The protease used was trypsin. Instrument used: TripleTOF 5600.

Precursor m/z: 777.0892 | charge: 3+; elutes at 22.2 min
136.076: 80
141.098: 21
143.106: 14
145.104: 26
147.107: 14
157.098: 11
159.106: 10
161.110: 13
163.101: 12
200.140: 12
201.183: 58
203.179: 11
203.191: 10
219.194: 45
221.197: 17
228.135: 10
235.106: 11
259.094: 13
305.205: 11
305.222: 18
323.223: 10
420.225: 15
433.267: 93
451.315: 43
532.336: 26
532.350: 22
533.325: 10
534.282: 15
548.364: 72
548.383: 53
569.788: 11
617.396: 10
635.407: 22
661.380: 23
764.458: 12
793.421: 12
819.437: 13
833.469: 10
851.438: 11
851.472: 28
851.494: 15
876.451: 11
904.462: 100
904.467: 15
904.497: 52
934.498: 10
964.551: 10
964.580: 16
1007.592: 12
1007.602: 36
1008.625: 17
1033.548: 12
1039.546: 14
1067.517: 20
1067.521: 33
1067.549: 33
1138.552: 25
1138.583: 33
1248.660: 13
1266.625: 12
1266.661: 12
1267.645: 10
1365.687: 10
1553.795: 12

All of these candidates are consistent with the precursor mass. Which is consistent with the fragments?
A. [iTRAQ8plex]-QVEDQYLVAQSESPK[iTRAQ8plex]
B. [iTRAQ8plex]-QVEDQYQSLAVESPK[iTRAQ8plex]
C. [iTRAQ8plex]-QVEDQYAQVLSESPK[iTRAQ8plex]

C, which is [iTRAQ8plex]-QVEDQYAQVLSESPK[iTRAQ8plex].

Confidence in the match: near certain, 99%
Assigned peaks: 136.076 -> imm(Y), 433.267 -> b1, 451.315 -> y1, 532.336 -> b2, 548.364 -> y2, 617.396 -> y3-H2O, 635.407 -> y3, 661.380 -> b3, 764.458 -> y4, 833.469 -> y5-H2O, 851.472 -> y5, 904.467 -> b5, 964.551 -> y6, 1067.521 -> b6, 1138.583 -> b7, 1266.625 -> b8, 1365.687 -> b9